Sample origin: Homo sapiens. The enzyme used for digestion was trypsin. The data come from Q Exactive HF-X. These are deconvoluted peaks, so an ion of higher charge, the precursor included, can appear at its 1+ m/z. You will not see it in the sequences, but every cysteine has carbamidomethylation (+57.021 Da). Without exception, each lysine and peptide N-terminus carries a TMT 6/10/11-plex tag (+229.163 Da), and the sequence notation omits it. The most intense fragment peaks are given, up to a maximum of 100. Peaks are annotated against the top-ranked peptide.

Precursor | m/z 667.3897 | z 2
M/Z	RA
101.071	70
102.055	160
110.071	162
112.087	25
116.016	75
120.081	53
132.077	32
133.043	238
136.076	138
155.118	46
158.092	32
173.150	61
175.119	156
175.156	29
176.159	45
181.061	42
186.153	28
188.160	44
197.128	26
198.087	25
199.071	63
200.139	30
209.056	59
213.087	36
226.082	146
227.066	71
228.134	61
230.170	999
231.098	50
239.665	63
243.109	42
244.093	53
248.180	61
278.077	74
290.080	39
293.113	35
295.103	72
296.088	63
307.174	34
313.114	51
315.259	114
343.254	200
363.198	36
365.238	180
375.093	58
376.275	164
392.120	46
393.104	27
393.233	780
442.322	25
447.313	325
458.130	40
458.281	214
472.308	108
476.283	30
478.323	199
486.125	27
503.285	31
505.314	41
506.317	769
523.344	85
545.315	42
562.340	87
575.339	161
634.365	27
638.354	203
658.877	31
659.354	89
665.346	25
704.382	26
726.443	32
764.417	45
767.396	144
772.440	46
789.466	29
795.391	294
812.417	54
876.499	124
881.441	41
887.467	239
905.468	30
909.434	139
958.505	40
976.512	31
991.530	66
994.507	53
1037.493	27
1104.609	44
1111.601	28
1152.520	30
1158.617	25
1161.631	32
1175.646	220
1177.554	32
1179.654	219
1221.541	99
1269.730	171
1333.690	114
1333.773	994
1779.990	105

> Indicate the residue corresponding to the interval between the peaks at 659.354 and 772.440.
Between the peaks lies a gap of 113.086, matching leucine or isoleucine (L/I), for which the residue mass is 113.084.

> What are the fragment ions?
| m/z | ion |
|---|---|
| 376.275 | y1 +K |
| 447.313 | y2 +A |
| 562.340 | y3 +D |
| 789.466 | y5 +NL |
| 876.499 | y6 +S |
| 991.530 | y7 +N(+0.98) |
| 343.254 | b1 +L |
| 458.281 | b2 +N(+0.98) |
| 545.315 | b3 +S |
| 659.354 | b4 +N |
| 772.440 | b5 +L |
| 887.467 | b6 +D |
| 958.505 | b7 +A |
| 315.259 | a1 |
| 658.877 | prec-NH3 2+ |
| 1333.773 | prec |
| 230.170 | whole tag |

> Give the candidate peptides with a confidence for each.
LN(+0.98)SNLDAK - confident

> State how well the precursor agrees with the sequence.
Using the theoretical m/z of 667.3900, one obtains an error of -0.5 ppm.